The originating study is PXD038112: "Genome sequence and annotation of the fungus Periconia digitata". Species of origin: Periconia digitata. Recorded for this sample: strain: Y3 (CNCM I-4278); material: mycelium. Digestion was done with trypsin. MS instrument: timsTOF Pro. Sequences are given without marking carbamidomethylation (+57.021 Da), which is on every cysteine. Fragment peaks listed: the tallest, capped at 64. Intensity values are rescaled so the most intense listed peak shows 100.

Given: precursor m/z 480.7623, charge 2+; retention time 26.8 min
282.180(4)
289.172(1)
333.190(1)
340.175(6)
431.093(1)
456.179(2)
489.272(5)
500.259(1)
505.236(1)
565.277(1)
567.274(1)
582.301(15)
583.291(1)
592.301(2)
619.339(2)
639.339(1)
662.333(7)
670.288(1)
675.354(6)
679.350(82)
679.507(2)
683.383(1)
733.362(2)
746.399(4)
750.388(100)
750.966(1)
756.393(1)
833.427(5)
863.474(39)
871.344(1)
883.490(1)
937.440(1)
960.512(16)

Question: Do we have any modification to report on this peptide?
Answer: Negative.

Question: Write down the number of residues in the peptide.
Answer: The peptide is 8 residues long.

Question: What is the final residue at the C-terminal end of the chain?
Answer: That is arginine (R).

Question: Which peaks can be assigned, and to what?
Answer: 582.301 = y4, 679.350 = y5 +P, 340.175 = y5++, 750.388 = y6 +A, 863.474 = y7 +L, 282.180 = b3 +PLA, 639.339 = b6 +PPY, 565.277 = y4-NH3, 662.333 = y5-NH3, 733.362 = y6-NH3

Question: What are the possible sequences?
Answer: PLAPPYFR - near certain, 99%

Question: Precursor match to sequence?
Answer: The error is -13.4 ppm relative to the theoretical m/z of 480.7687.

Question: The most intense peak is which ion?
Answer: That peak, m/z 750.388, is y6: the last 6 residues (APPYFR), charge 1+.